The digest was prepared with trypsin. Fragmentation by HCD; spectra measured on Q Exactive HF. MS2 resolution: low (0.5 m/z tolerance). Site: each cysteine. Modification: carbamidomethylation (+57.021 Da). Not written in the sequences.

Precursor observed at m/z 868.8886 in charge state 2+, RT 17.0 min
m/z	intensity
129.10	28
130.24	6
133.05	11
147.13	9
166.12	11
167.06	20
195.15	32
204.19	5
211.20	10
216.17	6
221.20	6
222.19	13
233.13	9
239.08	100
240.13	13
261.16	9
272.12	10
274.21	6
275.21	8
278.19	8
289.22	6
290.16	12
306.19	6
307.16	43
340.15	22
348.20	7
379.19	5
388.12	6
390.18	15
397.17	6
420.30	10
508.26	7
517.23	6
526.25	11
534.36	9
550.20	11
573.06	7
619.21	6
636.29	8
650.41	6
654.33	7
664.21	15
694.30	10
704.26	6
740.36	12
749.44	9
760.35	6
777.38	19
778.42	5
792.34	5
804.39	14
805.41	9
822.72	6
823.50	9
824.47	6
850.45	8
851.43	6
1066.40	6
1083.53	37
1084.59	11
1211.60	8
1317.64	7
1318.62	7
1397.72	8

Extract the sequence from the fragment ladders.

The neutral mass is 1735.763 Da for the 2+ precursor at m/z 868.8886.

For the y series, read from the C-terminus and start from water plus a proton (19.018):
y1 147.13: +128.11 = K/Q
y2 307.16: +160.03 = C(+57.02)
y3 420.30: +113.14 = L/I
y4 534.36: +114.06 = N
y5 694.30: +159.94 = C(+57.02)
y6 823.50: +129.20 = E
y8 1083.53: +260.03 = a gap consistent with E + M, or F + L/I, or L/I + M(+15.99), or P + Y
y9 1211.60: +128.07 = K/Q
y 1397.72: +186.12 = a gap consistent with W, or A + D, or E + G, or S + V
Going from the last y ion to the whole peptide (MH+): 339.05 = an unread stretch

b series, read from the N-terminus, starting from a proton (1.007):
b2 239.08: +238.07 = a gap consistent with H + T
b3 340.15: +101.07 = T
b4 397.17: +57.02 = G
b5 526.25: +129.08 = E
b6 654.33: +128.08 = K/Q
b 1317.64: +663.31 = an unread stretch
Step from the last b ion to MH+ less water: 401.12 = an unread stretch

Putting the steps together: <gap 238.07>TGE(K/Q)<gap 260.03>ECNLC(K/Q). This is not a full sequence. Read L as L or I.

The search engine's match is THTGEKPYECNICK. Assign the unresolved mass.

238.07 Da is TH, whose residues add up to 238.107.
260.03 Da is PY, whose residues add up to 260.116.
Calculated mass 1735.766 Da; observed 1735.763 Da.

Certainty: confident
Peak labels:
129.10: y1-H2O
147.13: y1
211.20: a2
221.20: b2-H2O
239.08: b2
289.22: y2-H2O
290.16: y2-NH3
307.16: y2
340.15: b3
379.19: b4-H2O
397.17: b4
420.30: y3
508.26: b5-H2O
517.23: y4-NH3
526.25: b5
534.36: y4
636.29: b6-H2O
654.33: b6
694.30: y5
823.50: y6
824.47: y6 13C
1066.40: y8-NH3
1083.53: y8
1084.59: y8 13C
1211.60: y9
1317.64: b11
1318.62: b11 13C
1397.72: y11